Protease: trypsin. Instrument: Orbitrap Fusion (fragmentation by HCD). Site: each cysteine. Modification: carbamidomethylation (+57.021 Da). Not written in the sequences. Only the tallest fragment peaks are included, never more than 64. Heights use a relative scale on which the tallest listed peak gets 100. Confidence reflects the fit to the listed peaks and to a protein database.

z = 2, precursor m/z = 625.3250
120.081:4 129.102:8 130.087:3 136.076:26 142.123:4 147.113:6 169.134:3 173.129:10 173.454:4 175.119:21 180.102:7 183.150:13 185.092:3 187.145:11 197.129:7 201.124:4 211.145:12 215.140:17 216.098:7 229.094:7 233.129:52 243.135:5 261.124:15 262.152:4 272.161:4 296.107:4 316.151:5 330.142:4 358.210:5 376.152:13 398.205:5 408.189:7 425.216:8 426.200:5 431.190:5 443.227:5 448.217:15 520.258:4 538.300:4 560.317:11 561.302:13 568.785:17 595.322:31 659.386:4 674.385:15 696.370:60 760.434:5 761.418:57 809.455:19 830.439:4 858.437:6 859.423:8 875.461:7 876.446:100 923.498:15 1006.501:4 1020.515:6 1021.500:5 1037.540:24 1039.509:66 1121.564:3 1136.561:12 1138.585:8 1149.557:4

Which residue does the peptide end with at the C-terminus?
Arginine (R)

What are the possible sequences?
IPYN[Deamidated]SLISGER
Est. probability: 99%

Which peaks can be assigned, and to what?
175.12: y1+, 448.22: y4+, 561.30: y5+, 674.39: y6+, 761.42: y7+, 876.45: y8+, 1039.51: y9+, 520.26: y9++, 1136.56: y10+, 568.79: y10++, 211.15: b2+, 431.19: y4-NH3+, 858.44: y8-H2O+, 859.42: y8-NH3+, 1021.50: y9-H2O+, 183.15: a2+, 173.13: int(SL-CO), 201.12: int(SL), 233.13: int(PY-CO), 261.12: int(PY), 316.15: int(N[Deamidated]SL), 376.15: int(PYN[Deamidated]), 136.08: Y immonium

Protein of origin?
Outer membrane autotransporter barrel domain protein (HMPREF0397_1639, D5REK4), residues 3087 to 3097.